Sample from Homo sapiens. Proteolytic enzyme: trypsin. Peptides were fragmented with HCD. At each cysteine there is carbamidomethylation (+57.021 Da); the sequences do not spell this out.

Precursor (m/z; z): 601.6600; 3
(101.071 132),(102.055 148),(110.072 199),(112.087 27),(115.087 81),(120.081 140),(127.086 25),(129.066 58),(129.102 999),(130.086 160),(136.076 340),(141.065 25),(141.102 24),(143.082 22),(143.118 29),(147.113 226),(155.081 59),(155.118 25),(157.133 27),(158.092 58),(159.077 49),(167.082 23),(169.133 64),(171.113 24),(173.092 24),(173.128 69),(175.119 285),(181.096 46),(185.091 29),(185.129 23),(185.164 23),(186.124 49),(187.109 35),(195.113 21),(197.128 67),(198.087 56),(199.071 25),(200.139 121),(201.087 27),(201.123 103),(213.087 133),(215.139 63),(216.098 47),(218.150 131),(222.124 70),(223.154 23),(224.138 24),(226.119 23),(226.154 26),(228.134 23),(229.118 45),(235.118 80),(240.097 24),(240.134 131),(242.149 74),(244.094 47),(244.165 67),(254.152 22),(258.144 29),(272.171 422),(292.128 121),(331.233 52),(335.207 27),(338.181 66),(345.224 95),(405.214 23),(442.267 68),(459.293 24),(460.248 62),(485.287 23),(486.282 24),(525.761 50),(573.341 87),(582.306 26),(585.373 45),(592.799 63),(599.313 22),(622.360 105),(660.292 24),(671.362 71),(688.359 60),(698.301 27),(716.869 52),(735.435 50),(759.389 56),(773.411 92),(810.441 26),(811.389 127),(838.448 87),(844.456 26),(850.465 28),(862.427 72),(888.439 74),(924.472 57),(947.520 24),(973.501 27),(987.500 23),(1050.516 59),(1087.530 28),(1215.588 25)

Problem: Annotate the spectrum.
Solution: 147.11 [y1] | 218.15 [y2] | 331.23 [y3] | 459.29 [y4] | 622.36 [y5] | 735.44 [y6] | 850.47 [y7] | 947.52 [y8] | 716.87 [y12++] | 773.41 [y13++] | 258.14 [b2] | 442.27 [b4] | 129.10 [y1-H2O] | 130.09 [y1-NH3] | 200.14 [y2-H2O] | 201.12 [y2-NH3] | 240.13 [b2-H2O] | 838.45 [b7-H2O] | 1050.52 [b9-H2O] | 525.76 [b9-H2O++] | 582.31 [b10-H2O++] | 102.06 [a1] | 405.21 [int. IYQ] | 101.07 [imm(Q)] | 112.09 [imm(R-NH3)] | 136.08 [imm(Y)]

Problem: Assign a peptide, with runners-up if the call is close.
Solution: EKLAREEPDIYQIAK
Certainty: 0.99
Lower-ranked matches: none in contention

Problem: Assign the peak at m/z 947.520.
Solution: Identity of m/z 947.520: y8 - the last 8 residues (PDIYQIAK), charge 1+.

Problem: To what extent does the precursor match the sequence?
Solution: The calculated m/z comes out at 601.6597, for an error of +0.4 ppm.

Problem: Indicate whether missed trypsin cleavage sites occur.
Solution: The enzyme failed to cut after K2 and R5, giving a count of 2.

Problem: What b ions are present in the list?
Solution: b2 and b4.